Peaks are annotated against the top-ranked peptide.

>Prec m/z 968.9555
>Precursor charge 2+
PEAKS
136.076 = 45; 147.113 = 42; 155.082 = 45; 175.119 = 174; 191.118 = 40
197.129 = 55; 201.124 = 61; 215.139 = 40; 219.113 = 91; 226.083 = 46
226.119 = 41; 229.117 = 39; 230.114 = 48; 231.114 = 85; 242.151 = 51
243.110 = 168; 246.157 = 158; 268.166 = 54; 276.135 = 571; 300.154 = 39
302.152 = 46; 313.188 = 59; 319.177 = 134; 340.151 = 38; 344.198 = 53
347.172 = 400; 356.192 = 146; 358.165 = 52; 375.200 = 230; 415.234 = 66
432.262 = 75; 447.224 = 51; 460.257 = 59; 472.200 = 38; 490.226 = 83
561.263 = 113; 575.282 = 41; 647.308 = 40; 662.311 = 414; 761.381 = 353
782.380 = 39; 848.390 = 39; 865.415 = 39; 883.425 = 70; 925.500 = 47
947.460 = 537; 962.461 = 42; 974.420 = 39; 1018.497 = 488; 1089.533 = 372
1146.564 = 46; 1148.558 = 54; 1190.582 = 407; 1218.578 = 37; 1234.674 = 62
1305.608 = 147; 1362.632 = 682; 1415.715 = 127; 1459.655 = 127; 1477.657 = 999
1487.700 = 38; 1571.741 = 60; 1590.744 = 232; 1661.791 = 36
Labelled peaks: 175.12 y1; 191.12 internal-AF-CO; 201.12 internal-VT; 219.11 internal-AF; 229.12 internal-LD; 246.16 y2; 276.14 b3; 300.15 internal-ALD; 319.18 a4; 347.17 b4; 375.20 y3; 432.26 a5; 447.22 internal-FALD; 460.26 b5; 490.23 y4; 561.26 y5; 575.28 b6; 662.31 y6; 761.38 y7; 947.46 y8; 1018.50 y9; 1089.53 y10; 1190.58 y11; 1305.61 y12; 1362.63 y13; 1459.66 y14-H2O; 1477.66 y14; 1590.74 y15; 1661.79 y16
Match: GAFALDGDTAAWVTADEAR
Match confidence: secure, 99%
Mods: none
Monoisotopic mass: 1935.8963 Da
Precursor mass error: +0.1 ppm
Taxon: Streptomyces rimosus
Measured neutral mass: 1935.896 Da
Stretches of unproven order: G1-F3

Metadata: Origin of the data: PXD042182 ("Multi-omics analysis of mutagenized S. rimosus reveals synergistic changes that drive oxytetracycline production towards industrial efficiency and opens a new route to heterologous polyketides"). Origin (species): Streptomyces rimosus subsp. rimosus. Sample details: material: cells. The digest was prepared with trypsin. The data come from Q Exactive HF. The software merged each recognised isotope cluster into one peak at charge 1.